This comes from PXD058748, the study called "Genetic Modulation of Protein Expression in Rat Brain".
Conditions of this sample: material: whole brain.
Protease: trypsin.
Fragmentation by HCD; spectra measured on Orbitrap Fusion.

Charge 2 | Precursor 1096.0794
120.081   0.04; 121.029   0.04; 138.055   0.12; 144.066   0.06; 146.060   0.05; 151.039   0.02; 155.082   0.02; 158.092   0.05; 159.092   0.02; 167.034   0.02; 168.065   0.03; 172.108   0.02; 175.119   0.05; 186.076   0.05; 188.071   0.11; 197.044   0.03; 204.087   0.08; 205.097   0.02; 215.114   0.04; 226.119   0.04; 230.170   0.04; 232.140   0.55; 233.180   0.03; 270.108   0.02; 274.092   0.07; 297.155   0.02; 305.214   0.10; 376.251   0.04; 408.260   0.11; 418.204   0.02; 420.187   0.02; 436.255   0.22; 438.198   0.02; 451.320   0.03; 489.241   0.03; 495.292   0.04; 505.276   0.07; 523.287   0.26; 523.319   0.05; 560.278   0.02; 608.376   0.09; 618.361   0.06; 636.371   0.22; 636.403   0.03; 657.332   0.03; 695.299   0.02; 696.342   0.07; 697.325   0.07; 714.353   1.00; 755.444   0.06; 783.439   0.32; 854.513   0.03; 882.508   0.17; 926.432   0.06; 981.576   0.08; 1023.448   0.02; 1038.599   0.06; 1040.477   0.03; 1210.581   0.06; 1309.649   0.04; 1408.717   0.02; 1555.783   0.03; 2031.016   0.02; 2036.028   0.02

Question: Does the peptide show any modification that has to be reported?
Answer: Yes. Modification entry: a TMTpro tag on the N-terminus.

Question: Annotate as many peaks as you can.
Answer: [(175.119, "y1"), (232.140, "y2"), (418.204, "y4"), (489.241, "y5"), (560.278, "y6"), (657.332, "y7"), (714.353, "y8"), (926.432, "y10"), (1040.477, "y11"), (1210.581, "y13"), (1309.649, "y14"), (1408.717, "y15"), (1555.783, "y16"), (436.255, "b1"), (523.287, "b2"), (636.371, "b3"), (783.439, "b4"), (882.508, "b5"), (981.576, "b6"), (1038.599, "b7"), (158.092, "y1-17"), (215.114, "y2-17"), (696.342, "y8-18"), (697.325, "y8-17"), (1023.448, "y11-17"), (505.276, "b2-18"), (618.361, "b3-18"), (408.260, "a1"), (495.292, "a2"), (608.376, "a3"), (755.444, "a4"), (854.513, "a5"), (155.082, "int(GP)"), (226.119, "int(GPA)"), (270.108, "int(PDG)"), (297.155, "int(GPAA)"), (438.198, "int(PDGPA)"), (120.081, "imm F"), (305.214, "tag ion")]

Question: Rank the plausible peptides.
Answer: [TMTpro]-MSIFVVGINPDGPAAADGR
Match probability: 0.99
Alternatives: nothing close